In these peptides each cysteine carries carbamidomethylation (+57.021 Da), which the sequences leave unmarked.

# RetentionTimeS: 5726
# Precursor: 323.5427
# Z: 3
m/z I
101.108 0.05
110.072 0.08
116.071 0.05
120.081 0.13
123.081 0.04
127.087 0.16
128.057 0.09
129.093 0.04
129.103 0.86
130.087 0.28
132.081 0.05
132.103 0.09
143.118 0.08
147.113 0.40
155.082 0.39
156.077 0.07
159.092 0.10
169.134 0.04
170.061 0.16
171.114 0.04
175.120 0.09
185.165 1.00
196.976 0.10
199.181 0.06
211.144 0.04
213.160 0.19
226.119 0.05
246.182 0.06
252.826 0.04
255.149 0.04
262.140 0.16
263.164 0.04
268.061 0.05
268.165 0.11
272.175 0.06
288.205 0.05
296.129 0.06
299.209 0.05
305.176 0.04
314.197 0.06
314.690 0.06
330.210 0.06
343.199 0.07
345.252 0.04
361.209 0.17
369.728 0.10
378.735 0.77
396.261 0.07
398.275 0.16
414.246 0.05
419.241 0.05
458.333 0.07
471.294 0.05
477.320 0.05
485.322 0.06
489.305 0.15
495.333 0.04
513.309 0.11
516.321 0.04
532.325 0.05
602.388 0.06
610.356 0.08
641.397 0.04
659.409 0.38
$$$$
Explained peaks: y1 +K = 147.11 | y2 +D = 262.14 | y3 +V = 361.21 | y4 +K = 489.31 | y5 +I = 602.39 | y6 +G = 659.41 | y6++ = 330.21 | y7++ +P = 378.74 | y7+++ = 252.83 | b2 +IV = 213.16 | y1-H2O = 129.10 | y1-NH3 = 130.09 | y3-H2O = 343.20 | y4-H2O = 471.29 | y6-H2O = 641.40 | y7-H2O++ = 369.73 | a2 = 185.17 | int. PG-CO = 127.09 | int. GI-CO = 143.12 | int. PG = 155.08 | int. GI = 171.11 | int. PGI = 268.17 | int. GIK = 299.21 | int. PGIK = 396.26 | int. GIKV = 398.28 | int. PGIKV = 495.33 | int. PGIKVD = 610.36 | imm K = 101.11
Likeliest peptide: IVPGIKVDK - almost certain
PTMs: none
Molecular formula: C45H81N11O12
Precursor error: -0.4 ppm
Bonds covered: 7 of 8
Protein: Fructose-bisphosphate aldolase (AXG93_4542s1060, A0A176W271)
Organism: Marchantia polymorpha
Order not shown by the fragments: I1-V2

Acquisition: The analysed material came from Marchantia polymorpha. Protein cleavage by trypsin. Note that the data were acquired on Q Exactive with HCD fragmentation.